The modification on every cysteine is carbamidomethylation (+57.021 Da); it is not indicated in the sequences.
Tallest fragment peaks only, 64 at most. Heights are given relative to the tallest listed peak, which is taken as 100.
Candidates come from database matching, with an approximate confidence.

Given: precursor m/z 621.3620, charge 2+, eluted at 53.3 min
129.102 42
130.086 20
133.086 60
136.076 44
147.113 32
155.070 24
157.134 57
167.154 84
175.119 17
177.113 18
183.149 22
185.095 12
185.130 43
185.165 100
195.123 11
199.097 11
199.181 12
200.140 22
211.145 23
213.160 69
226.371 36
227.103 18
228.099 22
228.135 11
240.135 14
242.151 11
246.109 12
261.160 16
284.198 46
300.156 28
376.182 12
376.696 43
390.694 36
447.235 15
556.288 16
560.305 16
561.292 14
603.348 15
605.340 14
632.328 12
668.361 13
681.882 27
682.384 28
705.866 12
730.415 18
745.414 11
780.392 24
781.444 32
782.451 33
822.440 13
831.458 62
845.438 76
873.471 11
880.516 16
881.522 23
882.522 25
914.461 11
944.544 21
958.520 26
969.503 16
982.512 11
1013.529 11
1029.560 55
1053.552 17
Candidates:
1) IVAIN(deam)GIALDNK, probability 99%
PTMs: deamidation on N5 | Chemical formula: C55H96N14O18 | Error: +5.4 ppm | Bond coverage: 8 of 11 | Taxon: Homo sapiens | Neutral mass: 1240.709 Da | Residues whose order the peaks leave open: I1-V2, G6-I7, A8-L9
Peak labels: 147.113 [y1], 261.160 [y2], 376.182 [y3], 560.305 [y5], 730.415 [y7], 845.438 [y8], 958.520 [y9], 1029.560 [y10], 213.160 [b2], 284.198 [b3], 129.102 [y1-H2O], 130.086 [y1-NH3], 185.165 [a2], 242.151 [internal-GIA], 300.156 [internal-AIN(deam)]

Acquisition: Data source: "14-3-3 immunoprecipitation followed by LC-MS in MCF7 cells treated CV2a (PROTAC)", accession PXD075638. Sample origin: Homo sapiens. Digested with trypsin. Instrument used: Orbitrap Exploris 480. Fragmentation used: HCD.